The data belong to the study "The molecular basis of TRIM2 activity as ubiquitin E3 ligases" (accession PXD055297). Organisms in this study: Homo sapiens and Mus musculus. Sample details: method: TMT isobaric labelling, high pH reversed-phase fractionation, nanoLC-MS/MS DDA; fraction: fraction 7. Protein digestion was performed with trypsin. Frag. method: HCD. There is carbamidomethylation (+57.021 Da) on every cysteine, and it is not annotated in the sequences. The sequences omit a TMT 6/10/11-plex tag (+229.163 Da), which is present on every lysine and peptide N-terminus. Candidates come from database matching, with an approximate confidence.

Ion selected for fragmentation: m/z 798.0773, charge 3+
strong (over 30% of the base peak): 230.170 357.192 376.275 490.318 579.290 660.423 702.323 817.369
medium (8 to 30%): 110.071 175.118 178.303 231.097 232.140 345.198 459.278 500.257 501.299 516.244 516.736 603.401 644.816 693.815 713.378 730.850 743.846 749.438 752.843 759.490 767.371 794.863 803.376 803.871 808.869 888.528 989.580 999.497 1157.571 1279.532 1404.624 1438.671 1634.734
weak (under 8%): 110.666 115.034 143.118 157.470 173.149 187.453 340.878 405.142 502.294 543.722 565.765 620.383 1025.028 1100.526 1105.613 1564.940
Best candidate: DRPDATNTGMDTEVGLNK 0.99
Precursor mass error: -0.2 ppm; Intensity explained: 72%; Cleavages seen: 13 of 17; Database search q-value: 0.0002; Protein match: Telomeric repeat-binding factor 1 (Terf1, P70371); Residues: 263-280; Taxon: Mus musculus; Neutral mass: 2391.210 Da; Residues the ladder does not order: P3-D4, A5-N7, T8-G9
Annotated peaks: 230.170 -> tag ion, 231.097 -> int. TE, 345.198 -> b1, 357.192 -> b4²⁺, 376.275 -> y1, 405.142 -> int. TGMD, 490.318 -> y2, 500.257 -> b7²⁺, 501.299 -> b2, 579.290 -> b9²⁺, 603.401 -> y3, 644.816 -> b10²⁺, 660.423 -> y4, 693.815 -> b11-NH3²⁺, 702.323 -> b11²⁺, 713.378 -> b4, 743.846 -> b12-H2O²⁺, 752.843 -> b12²⁺, 759.490 -> y5, 817.369 -> b13²⁺, 888.528 -> y6, 989.580 -> y7, 999.497 -> b7, 1157.571 -> b9